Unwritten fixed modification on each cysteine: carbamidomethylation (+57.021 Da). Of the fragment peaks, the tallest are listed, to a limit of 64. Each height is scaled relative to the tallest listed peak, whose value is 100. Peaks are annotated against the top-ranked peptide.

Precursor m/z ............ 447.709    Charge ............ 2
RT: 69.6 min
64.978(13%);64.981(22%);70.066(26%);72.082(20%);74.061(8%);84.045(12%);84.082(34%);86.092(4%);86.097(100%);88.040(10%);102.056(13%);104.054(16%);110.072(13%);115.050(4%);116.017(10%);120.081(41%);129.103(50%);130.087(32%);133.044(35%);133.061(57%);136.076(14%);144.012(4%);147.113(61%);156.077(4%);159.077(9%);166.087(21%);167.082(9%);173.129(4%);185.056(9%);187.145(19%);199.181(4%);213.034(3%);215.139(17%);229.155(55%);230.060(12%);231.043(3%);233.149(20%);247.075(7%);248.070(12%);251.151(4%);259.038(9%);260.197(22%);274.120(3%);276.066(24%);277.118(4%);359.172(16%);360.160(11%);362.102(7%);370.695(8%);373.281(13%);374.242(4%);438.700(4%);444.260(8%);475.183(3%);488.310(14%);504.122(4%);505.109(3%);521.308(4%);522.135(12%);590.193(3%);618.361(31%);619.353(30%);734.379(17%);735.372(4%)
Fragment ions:
y1	147.113
y2	260.197
y3	373.281
y4	488.310
y5	619.353
y6	734.379
b2	276.066
b4	522.135
y1-H2O	129.103
y1-NH3	130.087
b4-H2O	504.122
a1	133.044
a2	248.070
parent-H2O++	438.700
int MDL	360.160
int DMD	362.102
Imm-K-NH3	84.082
Imm-L/I	86.097
Imm-D	88.040
Imm-M	104.054
Proposed sequence: CDMDLLK
Assignment confidence: secure
Close rivals: none close
Molecular formula: C36H63N9O13S2; Share of listed intensity explained: 47%; Bond coverage: 6 of 6; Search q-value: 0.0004; Protein match: Vitellogenin (NEMVEDRAFT_v1g205229, A7S177); Neutral mass: 893.403 Da

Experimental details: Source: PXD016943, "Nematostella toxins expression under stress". Taxonomy: Nematostella vectensis. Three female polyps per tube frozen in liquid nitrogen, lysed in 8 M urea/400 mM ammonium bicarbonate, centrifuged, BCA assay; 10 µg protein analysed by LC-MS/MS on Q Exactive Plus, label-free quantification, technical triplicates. Digestion protease: trypsin. Ion dissociation was performed by HCD.